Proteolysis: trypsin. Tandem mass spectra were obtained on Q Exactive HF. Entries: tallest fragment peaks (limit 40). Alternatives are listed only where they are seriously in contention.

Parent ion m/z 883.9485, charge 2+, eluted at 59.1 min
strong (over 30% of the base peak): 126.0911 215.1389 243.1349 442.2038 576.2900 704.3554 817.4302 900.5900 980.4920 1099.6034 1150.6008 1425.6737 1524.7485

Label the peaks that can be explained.
576.29  y4
704.36  y5 +Q
817.43  y6 +I
980.49  y7 +Y
1150.60  y8 +K(ac)
1425.67  y11 +SGM
1524.75  y12 +V
243.13  b2 +EI
215.14  a2
126.09  imm. K(ac)-NH3

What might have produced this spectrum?
EIVSGMK(ac)YIQHTYR
Confidence in the match: 0.99
Alternative assignments: none